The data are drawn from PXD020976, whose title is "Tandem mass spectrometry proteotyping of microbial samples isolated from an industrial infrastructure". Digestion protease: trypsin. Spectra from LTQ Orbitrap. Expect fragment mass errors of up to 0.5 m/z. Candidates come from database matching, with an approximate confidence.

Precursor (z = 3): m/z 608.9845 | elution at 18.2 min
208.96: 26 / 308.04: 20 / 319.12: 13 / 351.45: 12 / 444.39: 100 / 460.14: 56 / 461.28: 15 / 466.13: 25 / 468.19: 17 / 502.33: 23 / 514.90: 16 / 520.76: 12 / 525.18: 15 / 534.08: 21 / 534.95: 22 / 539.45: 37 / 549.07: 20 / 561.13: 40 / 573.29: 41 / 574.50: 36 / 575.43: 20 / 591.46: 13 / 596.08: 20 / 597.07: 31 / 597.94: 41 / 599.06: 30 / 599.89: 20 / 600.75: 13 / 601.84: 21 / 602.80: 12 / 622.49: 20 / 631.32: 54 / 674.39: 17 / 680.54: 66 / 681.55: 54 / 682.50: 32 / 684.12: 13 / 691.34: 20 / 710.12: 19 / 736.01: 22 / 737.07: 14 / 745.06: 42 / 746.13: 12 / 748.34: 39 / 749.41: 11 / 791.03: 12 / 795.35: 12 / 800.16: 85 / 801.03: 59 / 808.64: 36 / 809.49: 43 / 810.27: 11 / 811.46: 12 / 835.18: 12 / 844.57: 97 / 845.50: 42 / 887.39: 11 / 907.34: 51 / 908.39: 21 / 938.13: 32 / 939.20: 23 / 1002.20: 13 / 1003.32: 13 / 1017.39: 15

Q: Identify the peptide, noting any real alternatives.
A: HAQEPFLDGEKLVWR - probable, 95%

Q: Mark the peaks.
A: {"y3+": 460.14, "y4+": 573.29, "y7+": 887.39, "y7++": 444.39, "y11++": 680.54, "y12++": 745.06, "y13++": 808.64, "y14++": 844.57, "b2+": 208.96, "b4+": 466.13, "b3-H2O+": 319.12, "b12-H2O++": 674.39, "y3+ 13C": 461.28}

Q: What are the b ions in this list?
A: b2 and b4.

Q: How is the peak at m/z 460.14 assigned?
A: You are looking at y3+ at m/z 460.14, which corresponds to the last 3 residues (VWR), charge 1+.

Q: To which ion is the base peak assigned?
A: m/z 444.39: y7++, the last 7 residues (GEKLVWR), charge 2+.